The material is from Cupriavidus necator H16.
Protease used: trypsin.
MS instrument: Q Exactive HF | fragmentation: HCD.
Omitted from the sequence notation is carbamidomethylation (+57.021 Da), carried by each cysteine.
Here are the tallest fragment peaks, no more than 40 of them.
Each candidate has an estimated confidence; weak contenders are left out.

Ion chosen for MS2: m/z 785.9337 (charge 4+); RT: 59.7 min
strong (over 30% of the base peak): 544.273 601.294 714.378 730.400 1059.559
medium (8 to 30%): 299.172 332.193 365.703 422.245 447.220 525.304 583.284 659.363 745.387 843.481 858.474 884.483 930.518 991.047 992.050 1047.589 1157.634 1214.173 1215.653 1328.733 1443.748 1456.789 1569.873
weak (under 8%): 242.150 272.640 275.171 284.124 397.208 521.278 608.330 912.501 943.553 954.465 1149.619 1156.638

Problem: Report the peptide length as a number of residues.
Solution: 31 residues in total.

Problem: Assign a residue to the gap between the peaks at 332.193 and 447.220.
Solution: Gap: 115.027 | Match: asparagine (N) with deamidation | Residue mass: 115.027

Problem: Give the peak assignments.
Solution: 275.171 -> y3 +AGK, 332.193 -> y4 +G, 447.220 -> y5 +N[Deamidated], 544.273 -> y6 +P, 272.640 -> y6++, 601.294 -> y7 +G, 714.378 -> y8 +I, 884.483 -> y10 +GL, 1443.748 -> y15, 992.050 -> y20++, 1149.619 -> y23++ +SEV, 659.363 -> b6, 730.400 -> b7 +A, 365.703 -> b7++, 843.481 -> b8 +L, 422.245 -> b8++, 930.518 -> b9 +S, 1059.559 -> b10 +E, 1215.653 -> b12 +VG, 608.330 -> b12++, 1328.733 -> b13 +L, 1456.789 -> b14 +Q, 1569.873 -> b15 +I, 991.047 -> b19++, 1047.589 -> b20++ +I, 1157.634 -> b22++ +YG, 1214.173 -> b23++ +L, 912.501 -> b9-H2O, 521.278 -> b10-H2O++, 242.150 -> internal LQ, 284.124 -> internal PGE, 299.172 -> internal GLQ, 397.208 -> internal PGEI

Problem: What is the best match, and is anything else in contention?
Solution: RFGGLQALSEVGLQIKPGEIYGLIGPN[Deamidated]GAGK 99%

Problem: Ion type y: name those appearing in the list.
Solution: y3, y4, y5, y6, y7, y8, y10, y15, y20 and y23.

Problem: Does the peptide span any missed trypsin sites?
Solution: The chain stayed uncut after R1, which makes 1.

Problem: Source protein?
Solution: ABC transporter ATP-binding protein (livG2, Q0K7B9), residues 16 to 46.

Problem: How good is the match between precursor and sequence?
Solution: The m/z should be 785.9330 in theory, so the error is +0.9 ppm.